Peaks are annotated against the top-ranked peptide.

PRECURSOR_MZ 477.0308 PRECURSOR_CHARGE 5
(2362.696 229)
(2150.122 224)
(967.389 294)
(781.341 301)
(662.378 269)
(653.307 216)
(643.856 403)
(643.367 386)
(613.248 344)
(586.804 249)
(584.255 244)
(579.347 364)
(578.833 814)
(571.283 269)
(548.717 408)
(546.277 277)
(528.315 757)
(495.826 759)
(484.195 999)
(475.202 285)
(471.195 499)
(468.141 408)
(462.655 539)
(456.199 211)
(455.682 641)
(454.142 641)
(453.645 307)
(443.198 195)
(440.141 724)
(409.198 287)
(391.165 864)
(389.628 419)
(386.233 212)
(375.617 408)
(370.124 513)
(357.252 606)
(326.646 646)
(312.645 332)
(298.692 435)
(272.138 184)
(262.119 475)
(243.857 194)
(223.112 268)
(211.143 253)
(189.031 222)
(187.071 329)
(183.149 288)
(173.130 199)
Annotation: y3 (357.252); y9^2 (528.315); y10^2 (578.833); y10^3 (386.233); y11^2 (643.367); b2 (272.138); b3 (409.198); b4^2 (262.119); b5^2 (326.646); b6^2 (391.165); b7^2 (455.682); b8 (967.389); b8^2 (484.195); b9^2 (548.717); b10^2 (613.248); y5-18^2 (298.692); internal PI-28 (183.149); internal EG (187.071); internal PI (211.143)
Likeliest peptide: RDHNEEEGEETGLRDEKPIK (high)
Chemical formula: C97H157N31O39
Monoisotopic mass: 2380.1255 Da
Precursor mass error: -3.3 ppm
Backbone bonds with an ion: 11 of 19
Source protein: Leucine-rich repeat flightless-interacting protein 1 (LRRFIP1, Q32MZ4)
Position in protein: 496-515
Neutral mass: 2380.118 Da
Order taken from the database: R1-D2, G12-K17, P18-K20

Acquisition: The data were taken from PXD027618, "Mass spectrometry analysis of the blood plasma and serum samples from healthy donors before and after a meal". Sample species: Homo sapiens. Sample conditions: material: blood serum; clinical group: healthy; extract: endogenous peptides (below 10 kDa ultrafiltrate, C18 desalted). Prep note: protease digestion skipped. Note that the instrument was Q Exactive HF.